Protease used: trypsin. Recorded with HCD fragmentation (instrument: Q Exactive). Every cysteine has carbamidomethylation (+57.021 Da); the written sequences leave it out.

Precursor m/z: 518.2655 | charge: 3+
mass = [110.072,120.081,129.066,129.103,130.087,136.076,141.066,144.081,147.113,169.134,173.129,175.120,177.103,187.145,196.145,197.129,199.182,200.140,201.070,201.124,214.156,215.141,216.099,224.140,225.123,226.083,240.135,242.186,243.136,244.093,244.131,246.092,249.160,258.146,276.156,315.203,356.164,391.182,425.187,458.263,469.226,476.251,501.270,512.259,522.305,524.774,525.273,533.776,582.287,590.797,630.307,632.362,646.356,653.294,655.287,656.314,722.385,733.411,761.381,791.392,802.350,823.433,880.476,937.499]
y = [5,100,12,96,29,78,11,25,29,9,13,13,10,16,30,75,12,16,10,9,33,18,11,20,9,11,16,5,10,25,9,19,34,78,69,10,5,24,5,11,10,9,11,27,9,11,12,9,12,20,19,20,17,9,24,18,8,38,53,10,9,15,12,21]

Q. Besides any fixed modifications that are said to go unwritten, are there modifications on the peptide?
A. Negative.

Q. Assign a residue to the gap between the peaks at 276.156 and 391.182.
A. With a residue mass of 115.027, aspartate (D) matches the gap of 115.026.

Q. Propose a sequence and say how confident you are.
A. QLMNEGFTLKDEK
Certainty: high, 99%

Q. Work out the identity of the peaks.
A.
147.11  y1
276.16  y2
391.18  y3
632.36  y5
733.41  y6
880.48  y7
937.50  y8
533.78  y9 2+
590.80  y10 2+
656.31  y11 2+
129.10  y1-H2O
130.09  y1-NH3
258.15  y2-H2O
501.27  y4-H2O
524.77  y9-H2O 2+
582.29  y10-NH3 2+
224.14  b2-H2O
225.12  b2-NH3
356.16  b3-NH3
469.23  b4-H2O
655.29  b6-H2O
802.35  b7-H2O
630.31  b11-H2O 2+
214.16  a2
512.26  precursor-H2O 3+
187.15  internal-TL-CO
197.13  internal-TL-H2O
215.14  internal-TL
216.10  internal-NE-CO
226.08  internal-NE-H2O
242.19  internal-LK
244.09  internal-NE
244.13  internal-KD
246.09  internal-MN
458.26  internal-TLKD
120.08  immonium F
525.27  y9-H2O 2+ iso1